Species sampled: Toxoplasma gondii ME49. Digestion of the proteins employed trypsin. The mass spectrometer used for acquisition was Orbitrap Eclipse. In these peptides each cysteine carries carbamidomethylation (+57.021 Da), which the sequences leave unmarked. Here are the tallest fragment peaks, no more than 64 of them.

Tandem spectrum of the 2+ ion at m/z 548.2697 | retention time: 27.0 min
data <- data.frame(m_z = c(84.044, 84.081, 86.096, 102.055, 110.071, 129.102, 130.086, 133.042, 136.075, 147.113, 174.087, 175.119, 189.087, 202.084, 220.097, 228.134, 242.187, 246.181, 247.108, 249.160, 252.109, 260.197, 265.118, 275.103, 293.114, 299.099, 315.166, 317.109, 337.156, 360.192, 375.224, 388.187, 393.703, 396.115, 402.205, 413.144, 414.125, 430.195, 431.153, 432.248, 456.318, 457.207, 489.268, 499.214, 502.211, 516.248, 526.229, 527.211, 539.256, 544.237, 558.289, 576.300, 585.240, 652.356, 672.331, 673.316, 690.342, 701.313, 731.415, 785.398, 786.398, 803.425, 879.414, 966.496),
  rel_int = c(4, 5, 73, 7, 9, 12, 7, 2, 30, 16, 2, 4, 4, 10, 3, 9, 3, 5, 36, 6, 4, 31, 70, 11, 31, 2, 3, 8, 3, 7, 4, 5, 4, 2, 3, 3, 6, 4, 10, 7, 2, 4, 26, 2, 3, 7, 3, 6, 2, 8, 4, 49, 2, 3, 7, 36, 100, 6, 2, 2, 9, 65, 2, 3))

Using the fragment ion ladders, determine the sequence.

Precursor record: m/z 548.2697 | charge 2+ | neutral mass 1094.525 Da.

Series: y; read from: C-terminus; start: water plus a proton (19.018):
y1 147.113: +128.095 = K
y2 260.197: +113.084 = L/I
y3 375.224: +115.027 = D
y4 432.248: +57.024 = G
y5 489.268: +57.020 = G
y6 576.300: +87.032 = S
y7 690.342: +114.042 = N
y8 803.425: +113.083 = L/I
y9 966.496: +163.071 = Y
Beyond the last y ion, up to the whole peptide (MH+): 129.04 = E

Sequence matched: EYINSGGDLK (theoretical mass 1094.524 Da). Telling L from I takes more than these masses.

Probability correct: 0.99
Identified fragments: 690.342: y7; 86.096: immonium L/I; 265.118: a2; 803.425: y8; 576.300: y6; 673.316: y7-NH3; 293.114: b2; 260.197: y2; 136.075: immonium Y; 489.268: y5; 147.113: y1; 129.102: y1-H2O; 275.103: b2-H2O; 202.084: NS internal; 786.398: y8-NH3; 228.134: IN internal; 317.109: SGGD internal; 130.086: y1-NH3; 672.331: y7-H2O; 102.055: a1; 432.248: y4; 388.187: b3-H2O; 84.081: immonium K-NH3; 84.044: immonium E-H2O; 558.289: y6-H2O; 375.224: y3; 393.703: y8-NH3^2; 966.496: y9; 315.166: INS internal; 242.187: y2-H2O; 174.087: NS-CO internal